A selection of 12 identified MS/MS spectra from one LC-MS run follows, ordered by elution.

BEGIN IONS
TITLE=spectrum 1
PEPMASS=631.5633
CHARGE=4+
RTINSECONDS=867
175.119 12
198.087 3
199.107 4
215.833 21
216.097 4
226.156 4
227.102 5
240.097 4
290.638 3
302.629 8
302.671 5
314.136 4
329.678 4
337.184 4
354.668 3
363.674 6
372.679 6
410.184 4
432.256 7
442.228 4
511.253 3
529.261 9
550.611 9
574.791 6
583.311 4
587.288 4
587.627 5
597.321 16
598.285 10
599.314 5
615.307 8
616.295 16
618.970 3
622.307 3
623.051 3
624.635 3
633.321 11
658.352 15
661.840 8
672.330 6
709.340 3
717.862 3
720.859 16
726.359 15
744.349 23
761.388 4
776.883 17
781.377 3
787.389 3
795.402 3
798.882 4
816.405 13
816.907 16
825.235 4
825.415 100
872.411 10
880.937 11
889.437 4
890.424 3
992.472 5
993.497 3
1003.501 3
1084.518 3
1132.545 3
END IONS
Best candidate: KPESSSQQPTEEHRLEPEKER with an M+2 precursor
Match confidence: 99%
Runners-up: -
Calculated monoisotopic mass: 2520.2205 Da; Share of listed intensity explained: 69%; Bonds covered: 14 of 20; Protein match: Transcription elongation regulator 1 (EmuJ_000862700, A0A068Y940); Species: Echinococcus multilocularis
Fragment matches:
- 175.119: y1+
- 198.087: internal SQ-H2O
- 199.107: internal PT
- 216.097: internal SQ
- 226.156: b2+
- 227.102: internal PE
- 314.136: internal PES
- 329.678: y5++
- 337.184: b3-H2O+
- 363.674: b7-H2O++
- 372.679: b7++
- 432.256: y3+
- 442.228: b4+
- 511.253: b5-H2O+
- 529.261: b5+
- 550.611: y13+++
- 597.321: y9++
- 598.285: b6-H2O+
- 616.295: b6+
- 658.352: y5+
- 661.840: y10++
- 717.862: y11-NH3++
- 726.359: y11++
- 744.349: b7+
- 776.883: y12++
- 787.389: y6+
- 816.405: y13-H2O++
- 816.907: y13-NH3++
- 825.415: y13++
- 872.411: b8+
- 880.937: y14-NH3++
- 889.437: y14++

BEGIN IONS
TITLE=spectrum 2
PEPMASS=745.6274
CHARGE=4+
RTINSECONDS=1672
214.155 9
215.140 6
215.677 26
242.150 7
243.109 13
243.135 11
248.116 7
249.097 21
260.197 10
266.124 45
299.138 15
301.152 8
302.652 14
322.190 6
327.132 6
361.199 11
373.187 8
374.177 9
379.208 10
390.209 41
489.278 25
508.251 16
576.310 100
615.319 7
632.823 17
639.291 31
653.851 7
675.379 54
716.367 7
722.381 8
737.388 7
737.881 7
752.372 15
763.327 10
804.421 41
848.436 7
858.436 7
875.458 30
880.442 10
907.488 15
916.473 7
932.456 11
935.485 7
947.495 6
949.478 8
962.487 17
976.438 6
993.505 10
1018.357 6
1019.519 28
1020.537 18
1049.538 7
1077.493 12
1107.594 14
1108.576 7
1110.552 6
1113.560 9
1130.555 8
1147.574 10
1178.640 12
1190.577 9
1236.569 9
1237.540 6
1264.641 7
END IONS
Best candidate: HQIEMLQLDRPPKEDQGSAEVSVGSAR with an M+2 precursor
Match confidence: 99%
Runners-up: -
Calculated monoisotopic mass: 2976.4723 Da; Share of listed intensity explained: 68%; Bonds covered: 20 of 26; Protein match: Dystrophins A:C:F:G:H (EmuJ_000067800, A0A087VXD5); Species: Echinococcus multilocularis
Fragment matches:
- 214.155: internal QI-CO
- 215.140: internal IE-CO
- 242.150: internal QI
- 243.135: internal IE
- 248.116: b2-H2O+
- 249.097: b2-NH3+
- 266.124: b2+
- 361.199: b3-H2O+
- 373.187: y4-NH3+
- 374.177: internal IEM
- 379.208: b3+
- 390.209: y4+
- 489.278: y5+
- 508.251: b4+
- 576.310: y6+
- 632.823: b10++
- 639.291: b5+
- 675.379: y7+
- 752.372: b6+
- 804.421: y8+
- 858.436: b14++
- 875.458: y9+
- 880.442: b7+
- 935.485: y18++
- 947.495: y26+++
- 962.487: y10+
- 993.505: b8+
- 1019.519: y11+
- 1049.538: y20++
- 1113.560: y21++
- 1130.555: y12-NH3+
- 1147.574: y12+
- 1264.641: b10+

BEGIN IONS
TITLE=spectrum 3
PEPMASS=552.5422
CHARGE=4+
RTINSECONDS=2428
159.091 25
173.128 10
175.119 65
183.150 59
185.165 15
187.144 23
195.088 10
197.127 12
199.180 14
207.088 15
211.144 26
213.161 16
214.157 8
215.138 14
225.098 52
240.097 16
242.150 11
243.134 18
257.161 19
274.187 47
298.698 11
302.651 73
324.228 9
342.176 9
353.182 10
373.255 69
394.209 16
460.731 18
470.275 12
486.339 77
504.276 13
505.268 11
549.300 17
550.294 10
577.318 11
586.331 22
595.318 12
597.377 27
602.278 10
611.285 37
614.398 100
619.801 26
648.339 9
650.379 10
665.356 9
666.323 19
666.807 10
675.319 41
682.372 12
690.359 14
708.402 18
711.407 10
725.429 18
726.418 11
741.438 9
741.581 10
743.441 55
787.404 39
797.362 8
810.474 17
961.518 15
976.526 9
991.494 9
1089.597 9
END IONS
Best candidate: HSTVGLSHTWDQLEQLVVR with an M+2 precursor
Match confidence: 99%
Runners-up: -
Calculated monoisotopic mass: 2204.1338 Da; Share of listed intensity explained: 55%; Bonds covered: 11 of 18; Protein match: Spectrin alpha actinin (EmuJ_000151600, A0A087VZH0); Species: Echinococcus multilocularis
Fragment matches:
- 159.091: imm. W
- 175.119: y1+
- 185.165: internal LV-CO
- 207.088: b2-H2O+
- 213.161: internal LV
- 214.157: internal QL-CO
- 215.138: internal LE-CO
- 225.098: b2+
- 242.150: internal QL
- 243.134: internal LE
- 257.161: y2-NH3+
- 274.187: y2+
- 373.255: y3+
- 460.731: b9++
- 486.339: y4+
- 595.318: b6+
- 597.377: y5-NH3+
- 602.278: b11-H2O++
- 611.285: b11++
- 614.398: y5+
- 666.807: b12-NH3++
- 675.319: b12++
- 725.429: y6-H2O+
- 726.418: y6-NH3+
- 743.441: y6+

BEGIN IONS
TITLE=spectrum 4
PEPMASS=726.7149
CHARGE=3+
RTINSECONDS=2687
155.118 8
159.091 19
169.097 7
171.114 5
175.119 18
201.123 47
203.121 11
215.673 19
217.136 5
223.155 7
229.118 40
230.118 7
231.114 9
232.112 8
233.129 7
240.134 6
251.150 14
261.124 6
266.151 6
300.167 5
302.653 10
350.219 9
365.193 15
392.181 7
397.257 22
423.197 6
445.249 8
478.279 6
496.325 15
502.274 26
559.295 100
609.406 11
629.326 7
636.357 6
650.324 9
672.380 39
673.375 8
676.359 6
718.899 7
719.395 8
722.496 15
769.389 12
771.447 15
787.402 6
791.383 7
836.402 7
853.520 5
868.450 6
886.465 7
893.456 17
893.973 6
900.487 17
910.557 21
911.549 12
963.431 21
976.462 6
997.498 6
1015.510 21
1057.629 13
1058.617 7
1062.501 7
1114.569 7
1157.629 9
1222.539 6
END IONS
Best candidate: DIYPPASYLGTVEVLGGGGVGR with an M+1 precursor
Match confidence: 90%
Runners-up: -
Calculated monoisotopic mass: 2176.1164 Da; Share of listed intensity explained: 41%; Bonds covered: 10 of 21; Protein match: Pseudouridine metabolizing bifunctional protein (EmuJ_001035600, A0A068YDK4); Species: Echinococcus multilocularis
Fragment matches:
- 175.119: y1+
- 201.123: a2+
- 229.118: b2+
- 266.151: internal PPA
- 392.181: b3+
- 445.249: y5+
- 502.274: y6+
- 559.295: y7+
- 629.326: internal PPASYL
- 672.380: y8+
- 771.447: y9+
- 900.487: y10+
- 1157.629: y13+

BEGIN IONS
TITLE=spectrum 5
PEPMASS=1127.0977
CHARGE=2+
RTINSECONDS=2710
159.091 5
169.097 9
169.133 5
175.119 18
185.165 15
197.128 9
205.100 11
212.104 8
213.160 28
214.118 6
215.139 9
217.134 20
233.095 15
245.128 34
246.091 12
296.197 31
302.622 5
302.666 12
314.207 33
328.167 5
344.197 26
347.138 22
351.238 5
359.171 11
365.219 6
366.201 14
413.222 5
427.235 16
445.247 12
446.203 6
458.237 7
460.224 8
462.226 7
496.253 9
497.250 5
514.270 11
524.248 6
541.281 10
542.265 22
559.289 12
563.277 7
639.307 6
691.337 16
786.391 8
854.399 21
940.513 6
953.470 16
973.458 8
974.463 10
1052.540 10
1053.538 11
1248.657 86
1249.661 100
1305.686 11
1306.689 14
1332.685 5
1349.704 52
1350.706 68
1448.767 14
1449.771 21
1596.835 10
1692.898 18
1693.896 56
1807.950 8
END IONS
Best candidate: VLTMNPFVTPVVVYGATASER with an M+2 precursor
Match confidence: 99%
Runners-up: -
Calculated monoisotopic mass: 2250.1718 Da; Share of listed intensity explained: 83%; Bonds covered: 14 of 20; Protein match: Dolichyl-diphosphooligosaccharide--protein glycosyltransferase subunit 2 (EmuJ_000365000, A0A068Y2B5); Species: Echinococcus multilocularis
Fragment matches:
- 169.133: internal PV-CO
- 175.119: y1+
- 185.165: a2+
- 197.128: internal PV
- 205.100: internal TM-CO
- 212.104: internal NP
- 213.160: b2+
- 215.139: internal LT
- 217.134: internal PF-CO
- 233.095: internal TM
- 245.128: internal PF
- 246.091: internal MN
- 296.197: b3-H2O+
- 314.207: b3+
- 344.197: internal PFV
- 347.138: internal TMN
- 359.171: internal NPF
- 427.235: b4-H2O+
- 445.247: b4+
- 458.237: internal NPFV
- 460.224: internal LTMN
- 462.226: y4+
- 541.281: b5-H2O+
- 542.265: b5-NH3+
- 559.289: b5+
- 563.277: y5+
- 691.337: y7+
- 786.391: b7-NH3+
- 854.399: y8+
- 953.470: y9+
- 1052.540: y10+
- 1053.538: y10+ 13C
- 1248.657: y12+
- 1249.661: y12+ 13C
- 1332.685: y13-NH3+
- 1349.704: y13+
- 1350.706: y13+ 13C
- 1448.767: y14+
- 1449.771: y14+ 13C
- 1692.898: y16+
- 1693.896: y16+ 13C

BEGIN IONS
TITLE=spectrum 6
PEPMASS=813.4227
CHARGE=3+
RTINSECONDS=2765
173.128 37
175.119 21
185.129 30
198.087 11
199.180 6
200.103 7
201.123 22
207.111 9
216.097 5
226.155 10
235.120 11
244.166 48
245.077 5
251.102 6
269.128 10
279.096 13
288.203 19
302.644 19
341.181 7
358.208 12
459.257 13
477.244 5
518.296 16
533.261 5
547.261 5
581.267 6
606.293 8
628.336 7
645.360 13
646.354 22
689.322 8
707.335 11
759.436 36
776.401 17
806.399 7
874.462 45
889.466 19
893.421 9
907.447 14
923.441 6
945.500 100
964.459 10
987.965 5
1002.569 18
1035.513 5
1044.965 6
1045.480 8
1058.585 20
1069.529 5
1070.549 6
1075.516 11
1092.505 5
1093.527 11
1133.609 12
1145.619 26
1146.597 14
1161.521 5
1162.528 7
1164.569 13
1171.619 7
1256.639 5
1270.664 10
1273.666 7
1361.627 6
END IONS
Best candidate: TVPHLEETWAQSIADLQTELR with an M+1 precursor
Match confidence: 90%
Runners-up: -
Calculated monoisotopic mass: 2436.2285 Da; Share of listed intensity explained: 59%; Bonds covered: 15 of 20; Protein match: Protein F37C4.5 (A0A068YA85); Species: Echinococcus multilocularis
Fragment matches:
- 173.128: a2+
- 175.119: y1+
- 185.129: internal IA
- 198.087: internal QS-H2O
- 200.103: internal AQ
- 201.123: b2+
- 216.097: internal QS
- 235.120: internal PH
- 288.203: y2+
- 477.244: internal PHLE
- 518.296: y4+
- 547.261: b9++
- 628.336: y5-H2O+
- 646.354: y5+
- 707.335: internal PHLEET
- 759.436: y6+
- 806.399: b7+
- 874.462: y7+
- 907.447: b8+
- 945.500: y8+
- 1058.585: y9+
- 1070.549: y18++
- 1075.516: b19++
- 1093.527: b9+
- 1145.619: y10+
- 1164.569: b10+
- 1256.639: y11-NH3+
- 1273.666: y11+
- 1361.627: b12-H2O+

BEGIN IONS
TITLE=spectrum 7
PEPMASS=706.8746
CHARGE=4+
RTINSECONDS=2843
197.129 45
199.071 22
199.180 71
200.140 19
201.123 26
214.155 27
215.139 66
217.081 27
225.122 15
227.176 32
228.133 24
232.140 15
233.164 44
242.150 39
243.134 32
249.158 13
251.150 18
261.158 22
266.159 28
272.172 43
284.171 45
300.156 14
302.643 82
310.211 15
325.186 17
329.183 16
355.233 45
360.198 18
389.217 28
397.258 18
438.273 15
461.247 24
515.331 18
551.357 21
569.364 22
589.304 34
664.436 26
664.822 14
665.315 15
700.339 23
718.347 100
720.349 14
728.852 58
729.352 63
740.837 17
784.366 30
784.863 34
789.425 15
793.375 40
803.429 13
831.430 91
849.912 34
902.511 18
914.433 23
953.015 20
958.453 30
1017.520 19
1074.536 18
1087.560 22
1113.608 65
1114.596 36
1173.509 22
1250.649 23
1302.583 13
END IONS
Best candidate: LIQLTINLSELEGAC[Carbamidomethyl]EHLQTYLHK with an M+1 precursor
Match confidence: 98%
Runners-up: -
Calculated monoisotopic mass: 2822.4637 Da; Share of listed intensity explained: 36%; Bonds covered: 13 of 23; Protein match: Exocyst complex component (EmuJ_000301200, A0A068XT56); Species: Echinococcus multilocularis
Fragment matches:
- 199.180: a2+
- 227.176: b2+
- 266.159: y2-H2O+
- 284.171: y2+
- 300.156: internal LEG
- 329.183: internal TIN
- 355.233: b3+
- 397.258: y3+
- 551.357: b5-H2O+
- 569.364: b5+
- 664.436: b6-H2O+
- 664.822: y10++
- 700.339: y11++
- 720.349: y12-NH3++
- 728.852: y12++
- 729.352: y12++ 13C
- 784.366: y13-H2O++
- 784.863: y13-NH3++
- 789.425: y6+
- 793.375: y13++
- 849.912: y14++
- 902.511: y7+
- 914.433: y15++

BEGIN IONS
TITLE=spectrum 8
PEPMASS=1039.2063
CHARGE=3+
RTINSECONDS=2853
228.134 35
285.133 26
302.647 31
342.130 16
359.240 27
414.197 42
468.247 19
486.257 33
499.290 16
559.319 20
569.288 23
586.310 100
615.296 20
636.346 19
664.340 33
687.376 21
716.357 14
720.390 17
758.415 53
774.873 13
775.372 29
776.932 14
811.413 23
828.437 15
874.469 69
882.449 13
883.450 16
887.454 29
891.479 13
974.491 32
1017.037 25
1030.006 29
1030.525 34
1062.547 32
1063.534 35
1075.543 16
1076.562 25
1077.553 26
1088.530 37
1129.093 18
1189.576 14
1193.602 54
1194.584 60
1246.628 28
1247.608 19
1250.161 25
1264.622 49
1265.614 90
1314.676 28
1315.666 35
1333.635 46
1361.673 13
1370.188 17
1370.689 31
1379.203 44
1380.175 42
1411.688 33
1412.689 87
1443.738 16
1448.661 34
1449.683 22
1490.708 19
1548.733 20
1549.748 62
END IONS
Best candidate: DLKEELEALRLELIDSGTNSEAQAEALR with an M+2 precursor
Match confidence: 99%
Runners-up: -
Calculated monoisotopic mass: 3112.5888 Da; Share of listed intensity explained: 32%; Bonds covered: 17 of 27; Protein match: Myosin heavy chain non muscle (EmuJ_000479300, A0A068Y5H6); Species: Echinococcus multilocularis
Fragment matches:
- 359.240: y3+
- 468.247: b4-H2O+
- 486.257: b4+
- 559.319: y5+
- 615.296: b5+
- 687.376: y6+
- 720.390: b12++
- 758.415: y7+
- 776.932: b13++
- 887.454: y8+
- 974.491: y9+
- 1088.530: y10+
- 1129.093: y21++
- 1189.576: y11+
- 1193.602: y22++
- 1250.161: y23++
- 1314.676: y24++
- 1333.635: y13+
- 1370.188: y25-H2O++
- 1370.689: y25-NH3++
- 1379.203: y25++
- 1448.661: y14+

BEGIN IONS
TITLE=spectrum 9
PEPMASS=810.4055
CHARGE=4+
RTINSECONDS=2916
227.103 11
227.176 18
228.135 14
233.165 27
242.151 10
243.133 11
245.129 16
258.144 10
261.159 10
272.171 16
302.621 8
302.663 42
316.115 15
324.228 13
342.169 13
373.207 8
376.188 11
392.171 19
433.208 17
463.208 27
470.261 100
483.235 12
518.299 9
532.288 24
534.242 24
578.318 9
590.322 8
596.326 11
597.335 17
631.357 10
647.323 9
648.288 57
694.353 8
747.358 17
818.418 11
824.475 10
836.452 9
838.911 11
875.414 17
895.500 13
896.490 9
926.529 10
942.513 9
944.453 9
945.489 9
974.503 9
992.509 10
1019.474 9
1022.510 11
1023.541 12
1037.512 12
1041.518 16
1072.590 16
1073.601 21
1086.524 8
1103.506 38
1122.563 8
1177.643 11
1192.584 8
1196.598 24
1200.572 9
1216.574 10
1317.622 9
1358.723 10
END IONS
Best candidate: IPILC[Carbamidomethyl]LNAADDPFVPFHTLPMGAVNAAGC[Carbamidomethyl]R with an M+1 precursor
Match confidence: 90%
Runners-up: -
Calculated monoisotopic mass: 3236.5933 Da; Share of listed intensity explained: 32%; Bonds covered: 14 of 29; Protein match: Alpha (EmuJ_000295900, A0A068XZG5); Species: Echinococcus multilocularis
Fragment matches:
- 228.135: internal GAV
- 324.228: b3+
- 392.171: y3+
- 463.208: y4+
- 483.235: internal PFHT
- 534.242: y5+
- 597.335: b5+
- 648.288: y6+
- 747.358: y7+
- 824.475: b7+
- 875.414: y9+
- 895.500: b8+
- 1103.506: y11+
- 1196.598: b11+
- 1216.574: y12+
- 1317.622: y13+

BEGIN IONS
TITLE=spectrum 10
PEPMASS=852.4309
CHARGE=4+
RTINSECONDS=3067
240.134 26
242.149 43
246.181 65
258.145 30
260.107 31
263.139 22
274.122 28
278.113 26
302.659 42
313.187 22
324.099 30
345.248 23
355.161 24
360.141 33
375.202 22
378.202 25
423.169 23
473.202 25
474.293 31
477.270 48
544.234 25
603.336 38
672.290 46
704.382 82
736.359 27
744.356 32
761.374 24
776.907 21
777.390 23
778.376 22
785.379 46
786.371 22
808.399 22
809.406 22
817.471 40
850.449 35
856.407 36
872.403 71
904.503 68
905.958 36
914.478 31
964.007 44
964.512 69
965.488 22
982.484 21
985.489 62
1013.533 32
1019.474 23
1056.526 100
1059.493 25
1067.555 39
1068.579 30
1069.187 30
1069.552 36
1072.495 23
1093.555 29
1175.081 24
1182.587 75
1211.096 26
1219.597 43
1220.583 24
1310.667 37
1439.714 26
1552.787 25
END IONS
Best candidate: SLGMFHAQLAYC[Carbamidomethyl]VVQFLEKDYSLTEEVVK with an M+2 precursor
Match confidence: 99%
Runners-up: -
Calculated monoisotopic mass: 3403.6832 Da; Share of listed intensity explained: 64%; Bonds covered: 22 of 28; Protein match: Serine/threonine protein phosphatase 2A regulatory subunit (EmuJ_000253800, A0A087W246); Species: Echinococcus multilocularis
Fragment matches:
- 240.134: b3-H2O+
- 242.149: internal QL
- 246.181: y2+
- 258.145: b3+
- 260.107: internal C[Carbamidomethyl]V
- 313.187: internal AQL
- 324.099: internal YC[Carbamidomethyl]
- 345.248: y3+
- 360.141: internal TEE
- 375.202: internal VQF
- 423.169: internal YC[Carbamidomethyl]V
- 474.293: y4+
- 603.336: y5+
- 704.382: y6+
- 744.356: b7+
- 776.907: y13++
- 817.471: y7+
- 850.449: y14++
- 872.403: b8+
- 904.503: y8+
- 905.958: y15-NH3++
- 914.478: y15++
- 964.007: y16++
- 964.512: y16++ 13C
- 985.489: b9+
- 1013.533: y17++
- 1056.526: b10+
- 1067.555: y9+
- 1093.555: y18++
- 1175.081: y19++
- 1182.587: y10+
- 1219.597: b11+
- 1310.667: y11+
- 1439.714: y12+
- 1552.787: y13+

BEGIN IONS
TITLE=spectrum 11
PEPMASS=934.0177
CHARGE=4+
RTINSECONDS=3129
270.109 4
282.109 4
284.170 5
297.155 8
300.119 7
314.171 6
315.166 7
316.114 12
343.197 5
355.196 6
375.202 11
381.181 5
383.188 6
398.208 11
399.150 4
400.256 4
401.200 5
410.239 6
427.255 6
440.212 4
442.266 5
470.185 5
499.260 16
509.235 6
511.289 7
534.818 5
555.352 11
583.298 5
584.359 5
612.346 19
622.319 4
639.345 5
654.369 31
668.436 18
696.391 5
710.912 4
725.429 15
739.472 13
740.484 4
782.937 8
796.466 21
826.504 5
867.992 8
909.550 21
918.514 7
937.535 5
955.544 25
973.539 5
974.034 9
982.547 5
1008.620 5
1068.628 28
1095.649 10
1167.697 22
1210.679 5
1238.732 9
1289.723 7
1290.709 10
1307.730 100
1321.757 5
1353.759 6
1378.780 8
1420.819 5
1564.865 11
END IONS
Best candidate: KIAELIASELVADEATLQTGIGSIPDSVLALLTNHK with an M+2 precursor
Match confidence: 98%
Runners-up: -
Calculated monoisotopic mass: 3730.0404 Da; Share of listed intensity explained: 81%; Bonds covered: 25 of 35; Protein match: Acetyl coenzyme A hydrolase transferase (EmuJ_001087900, A0A068YM40); Species: Echinococcus multilocularis
Fragment matches:
- 282.109: internal PDS-H2O
- 284.170: y2+
- 300.119: internal PDS
- 314.171: internal IAE
- 315.166: internal GIGS
- 316.114: internal ADE
- 343.197: internal TLQ
- 355.196: internal GSIP
- 401.200: internal IASE
- 427.255: internal IAEL
- 442.266: b4+
- 499.260: y4+
- 534.818: b10++
- 555.352: b5+
- 612.346: y5+
- 654.369: y12++
- 668.436: b6+
- 710.912: y13++
- 725.429: y6+
- 739.472: b7+
- 782.937: y15++
- 796.466: y7+
- 826.504: b8+
- 867.992: y17++
- 909.550: y8+
- 918.514: y18++
- 937.535: b9-H2O+
- 955.544: b9+
- 973.539: y19-H2O++
- 974.034: y19-NH3++
- 982.547: y19++
- 1008.620: y9+
- 1068.628: b10+
- 1095.649: y10+
- 1167.697: b11+
- 1210.679: y11+
- 1238.732: b12+
- 1289.723: y12-H2O+
- 1290.709: y12-NH3+
- 1307.730: y12+
- 1353.759: b13+
- 1420.819: y13+
- 1564.865: y15+

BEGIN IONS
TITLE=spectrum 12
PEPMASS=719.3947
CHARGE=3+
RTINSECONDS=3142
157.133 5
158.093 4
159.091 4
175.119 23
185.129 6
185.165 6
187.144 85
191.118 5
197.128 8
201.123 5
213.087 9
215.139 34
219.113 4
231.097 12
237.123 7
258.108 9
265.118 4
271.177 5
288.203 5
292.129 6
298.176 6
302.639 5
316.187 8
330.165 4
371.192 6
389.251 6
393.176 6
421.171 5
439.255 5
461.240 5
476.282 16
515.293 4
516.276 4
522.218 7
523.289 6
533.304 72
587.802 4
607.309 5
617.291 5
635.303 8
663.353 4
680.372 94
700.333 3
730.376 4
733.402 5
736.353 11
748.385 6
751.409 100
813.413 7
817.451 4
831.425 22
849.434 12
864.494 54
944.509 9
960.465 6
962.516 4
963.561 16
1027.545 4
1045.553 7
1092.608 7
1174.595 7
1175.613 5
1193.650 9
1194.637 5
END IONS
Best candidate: TITYQELLTEVIAFGSTLR with an M+1 precursor
Match confidence: 99%
Runners-up: -
Calculated monoisotopic mass: 2154.1572 Da; Share of listed intensity explained: 89%; Bonds covered: 16 of 18; Protein match: Acetyl-coenzyme A synthetase (EmuJ_000817300, A0A068YEE1); Species: Echinococcus multilocularis
Fragment matches:
- 157.133: internal IA-CO
- 158.093: y1-NH3+
- 175.119: y1+
- 185.129: internal IA
- 187.144: a2+
- 191.118: internal AF-CO
- 197.128: b2-H2O+
- 213.087: internal TE-H2O
- 215.139: b2+
- 219.113: internal AF
- 231.097: internal TE
- 237.123: internal TY-CO
- 258.108: internal QE
- 265.118: internal TY
- 271.177: y2-NH3+
- 288.203: y2+
- 292.129: internal YQ
- 298.176: b3-H2O+
- 316.187: b3+
- 330.165: internal TEV
- 371.192: internal QEL
- 389.251: y3+
- 393.176: internal TYQ
- 421.171: internal YQE
- 461.240: b4-H2O+
- 476.282: y4+
- 515.293: y5-H2O+
- 516.276: y5-NH3+
- 522.218: internal TYQE
- 533.304: y5+
- 607.309: b5+
- 663.353: y6-NH3+
- 680.372: y6+
- 733.402: y7-H2O+
- 736.353: b6+
- 751.409: y7+
- 831.425: b7-H2O+
- 849.434: b7+
- 864.494: y8+
- 944.509: b8-H2O+
- 962.516: b8+
- 963.561: y9+
- 1045.553: b9-H2O+
- 1092.608: y10+
- 1174.595: b10-H2O+
- 1193.650: y11+

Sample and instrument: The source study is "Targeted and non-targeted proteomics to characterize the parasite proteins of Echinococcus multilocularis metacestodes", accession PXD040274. organism=Echinococcus multilocularis. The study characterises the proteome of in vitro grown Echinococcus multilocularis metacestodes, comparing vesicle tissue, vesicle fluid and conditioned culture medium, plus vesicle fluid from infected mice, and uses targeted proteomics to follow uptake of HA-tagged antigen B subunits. Sample details: material: metacestode vesicle tissue; method: nanoLC C18, Q Exactive, data-dependent label-free. The proteins had been digested by trypsin. The method of fragmentation was HCD.